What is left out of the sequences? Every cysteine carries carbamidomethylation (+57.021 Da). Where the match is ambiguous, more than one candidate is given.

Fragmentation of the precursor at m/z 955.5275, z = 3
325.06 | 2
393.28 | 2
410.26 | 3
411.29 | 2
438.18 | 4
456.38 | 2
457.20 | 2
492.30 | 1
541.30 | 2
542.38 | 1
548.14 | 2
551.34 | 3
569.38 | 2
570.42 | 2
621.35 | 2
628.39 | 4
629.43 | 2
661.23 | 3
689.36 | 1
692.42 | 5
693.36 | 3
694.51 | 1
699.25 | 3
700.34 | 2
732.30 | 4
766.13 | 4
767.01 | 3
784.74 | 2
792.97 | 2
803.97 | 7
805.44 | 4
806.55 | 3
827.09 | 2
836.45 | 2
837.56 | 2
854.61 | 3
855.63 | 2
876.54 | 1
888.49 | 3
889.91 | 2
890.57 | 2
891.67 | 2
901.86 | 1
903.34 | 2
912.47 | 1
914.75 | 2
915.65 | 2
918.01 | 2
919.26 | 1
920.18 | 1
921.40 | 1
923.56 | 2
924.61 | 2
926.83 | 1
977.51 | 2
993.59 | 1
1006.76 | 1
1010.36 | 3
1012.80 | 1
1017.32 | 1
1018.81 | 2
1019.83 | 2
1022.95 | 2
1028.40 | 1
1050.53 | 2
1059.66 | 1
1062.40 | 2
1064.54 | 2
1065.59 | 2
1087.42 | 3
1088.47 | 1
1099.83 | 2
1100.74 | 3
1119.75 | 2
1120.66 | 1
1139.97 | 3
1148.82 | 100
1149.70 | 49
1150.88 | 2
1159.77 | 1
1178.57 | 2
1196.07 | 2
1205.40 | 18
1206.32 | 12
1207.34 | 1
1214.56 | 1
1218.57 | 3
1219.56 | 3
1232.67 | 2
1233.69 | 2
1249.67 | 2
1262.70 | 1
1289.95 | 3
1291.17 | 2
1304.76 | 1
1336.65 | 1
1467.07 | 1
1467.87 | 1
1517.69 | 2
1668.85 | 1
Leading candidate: EGVGLLPYQEAGALYALGLIHAPVGVTR (firm, 99%)
Chemical formula: C132H210N34O37 | Calculated monoisotopic mass: 2863.5596 Da | Mass error: +0.4 ppm | Matched intensity: 39% | Backbone bonds with an ion: 5 of 27 | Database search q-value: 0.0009 | Protein: Proteasome regulatory non-ATPase subunit 2 (TCDM_07100, V5AV92) | Species: Trypanosoma cruzi | Measured neutral mass: 2863.561 Da
Ions assigned: {"325.06": "b4-H2O", "438.18": "b5-H2O", "541.30": "a6", "569.38": "b6", "628.39": "y6", "699.25": "y7", "803.97": "y23+++", "836.45": "y8", "837.56": "y8 iso1", "1148.82": "y22++", "1205.40": "y23++"}

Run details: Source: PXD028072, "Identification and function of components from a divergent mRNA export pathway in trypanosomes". Source species: Trypanosoma cruzi Dm28c. Sample details: strain: Dm28c; genotype: wild type. Protein digestion was performed with trypsin. Spectra were acquired on LTQ Orbitrap XL ETD. Fragment tolerance: 0.5 m/z.